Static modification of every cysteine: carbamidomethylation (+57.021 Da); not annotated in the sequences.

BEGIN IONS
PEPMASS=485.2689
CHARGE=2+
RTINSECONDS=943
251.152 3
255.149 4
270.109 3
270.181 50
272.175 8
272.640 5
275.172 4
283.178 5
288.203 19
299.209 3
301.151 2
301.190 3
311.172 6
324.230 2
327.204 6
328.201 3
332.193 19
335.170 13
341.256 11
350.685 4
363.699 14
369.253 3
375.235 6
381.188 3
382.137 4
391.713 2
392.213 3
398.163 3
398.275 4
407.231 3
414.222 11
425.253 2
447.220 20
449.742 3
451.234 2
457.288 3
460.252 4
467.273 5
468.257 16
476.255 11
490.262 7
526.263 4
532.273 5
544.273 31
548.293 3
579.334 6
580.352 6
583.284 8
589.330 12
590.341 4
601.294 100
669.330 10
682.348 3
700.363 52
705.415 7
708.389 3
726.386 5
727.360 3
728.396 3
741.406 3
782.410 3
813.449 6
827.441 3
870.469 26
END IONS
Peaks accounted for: 270.109 [internal GPN[Deamidated]]; 270.181 [b3]; 272.640 [y6 2+]; 275.172 [y3]; 301.151 [y7 2+]; 327.204 [internal GLVG]; 332.193 [y4]; 341.256 [a4]; 350.685 [y8 2+]; 369.253 [b4]; 407.231 [y9 2+]; 447.220 [y5]; 544.273 [y6]; 601.294 [y7]; 700.363 [y8]; 813.449 [y9]; 870.469 [y10]
Peptide call: VGLVGPN[Deamidated]GAGK
Match confidence: 0.90
Lower-ranked matches: none found
Mods: deamidation on N7
Theoretical neutral mass: 968.5291 Da
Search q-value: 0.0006
Protein: Probable ATP-binding protein YbiT (MXAN_0622, Q1DEN3)
Location: 30-40
Species: Myxococcus xanthus
Order not fixed by the main ion series: A9-K11

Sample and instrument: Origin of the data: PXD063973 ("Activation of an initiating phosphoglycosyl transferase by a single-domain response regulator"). The biological material was derived from Myxococcus xanthus DK 1622. The sample: strain: DK1622 background; material: cells. The peptides result from digestion with trypsin. Fragmentation by HCD; spectra measured on Orbitrap Exploris 480.